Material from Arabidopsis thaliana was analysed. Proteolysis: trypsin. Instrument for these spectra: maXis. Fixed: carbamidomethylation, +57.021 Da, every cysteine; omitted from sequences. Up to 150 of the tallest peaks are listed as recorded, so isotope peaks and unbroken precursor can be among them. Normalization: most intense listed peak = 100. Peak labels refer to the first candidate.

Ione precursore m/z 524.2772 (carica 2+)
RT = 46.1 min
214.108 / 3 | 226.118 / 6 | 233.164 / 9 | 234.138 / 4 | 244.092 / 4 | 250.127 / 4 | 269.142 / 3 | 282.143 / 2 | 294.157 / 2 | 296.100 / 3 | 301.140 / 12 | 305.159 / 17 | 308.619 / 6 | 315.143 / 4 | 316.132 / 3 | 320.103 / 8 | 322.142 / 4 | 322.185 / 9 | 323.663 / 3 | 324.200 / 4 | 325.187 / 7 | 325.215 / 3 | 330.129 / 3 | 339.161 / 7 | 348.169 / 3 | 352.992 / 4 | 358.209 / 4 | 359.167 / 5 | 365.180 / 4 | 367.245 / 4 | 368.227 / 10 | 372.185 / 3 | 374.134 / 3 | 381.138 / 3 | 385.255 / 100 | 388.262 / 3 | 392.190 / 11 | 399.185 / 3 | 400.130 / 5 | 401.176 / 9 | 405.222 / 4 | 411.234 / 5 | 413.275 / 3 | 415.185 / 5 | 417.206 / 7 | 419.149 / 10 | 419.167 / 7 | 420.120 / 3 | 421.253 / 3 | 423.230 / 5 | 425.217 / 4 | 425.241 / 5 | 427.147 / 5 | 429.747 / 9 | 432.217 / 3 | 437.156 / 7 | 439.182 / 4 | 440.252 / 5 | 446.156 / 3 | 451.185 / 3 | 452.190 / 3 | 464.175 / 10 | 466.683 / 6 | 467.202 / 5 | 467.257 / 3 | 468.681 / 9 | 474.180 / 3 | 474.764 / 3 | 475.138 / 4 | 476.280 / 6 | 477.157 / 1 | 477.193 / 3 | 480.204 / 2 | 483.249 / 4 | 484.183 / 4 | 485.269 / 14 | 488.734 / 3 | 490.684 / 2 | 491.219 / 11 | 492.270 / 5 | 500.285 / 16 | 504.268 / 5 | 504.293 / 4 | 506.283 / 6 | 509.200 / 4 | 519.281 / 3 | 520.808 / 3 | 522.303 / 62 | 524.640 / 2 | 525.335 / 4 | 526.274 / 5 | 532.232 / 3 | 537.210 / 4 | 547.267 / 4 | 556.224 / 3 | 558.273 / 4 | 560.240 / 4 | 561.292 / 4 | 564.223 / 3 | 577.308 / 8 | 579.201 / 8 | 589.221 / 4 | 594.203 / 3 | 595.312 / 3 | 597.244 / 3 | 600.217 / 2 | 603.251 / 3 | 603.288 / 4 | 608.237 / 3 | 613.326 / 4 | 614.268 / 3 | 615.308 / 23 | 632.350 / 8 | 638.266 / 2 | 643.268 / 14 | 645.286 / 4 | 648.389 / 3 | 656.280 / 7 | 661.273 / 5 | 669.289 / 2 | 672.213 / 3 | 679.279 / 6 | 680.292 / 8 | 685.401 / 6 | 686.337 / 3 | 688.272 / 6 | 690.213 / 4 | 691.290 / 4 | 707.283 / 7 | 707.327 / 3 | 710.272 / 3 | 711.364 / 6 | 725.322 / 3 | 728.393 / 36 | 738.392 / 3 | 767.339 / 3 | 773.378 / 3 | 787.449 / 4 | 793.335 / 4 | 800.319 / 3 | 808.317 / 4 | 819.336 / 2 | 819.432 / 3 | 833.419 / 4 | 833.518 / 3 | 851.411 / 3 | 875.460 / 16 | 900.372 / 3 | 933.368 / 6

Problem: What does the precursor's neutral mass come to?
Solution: Taking the proton mass 1.00728 off the m/z and then multiplying by 2 gives 1046.540 Da.

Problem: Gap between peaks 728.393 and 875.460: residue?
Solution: Subtraction gives 147.067, which matches the residue mass of phenylalanine (F) (147.068).

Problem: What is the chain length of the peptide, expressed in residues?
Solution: It contains 9 residues.

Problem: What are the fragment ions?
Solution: 385.255 y3+, 500.285 y4+, 615.308 y5+, 728.393 y6+, 875.460 y7+, 367.245 y3-H2O+, 368.227 y3-NH3+, 711.364 y6-NH3+, 645.286 b6-H2O+

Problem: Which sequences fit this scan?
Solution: ATFLDDPLR
Assignment confidence: 0.99
Close rivals: nothing close

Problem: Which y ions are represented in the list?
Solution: y3, y4, y5, y6 and y7.

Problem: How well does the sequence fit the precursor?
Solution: Calculation gives m/z 524.2771, hence an error of +0.2 ppm.

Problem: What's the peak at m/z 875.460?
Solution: Assignment for m/z 875.460: y7+, i.e. the last 7 residues (FLDDPLR), charge 1+.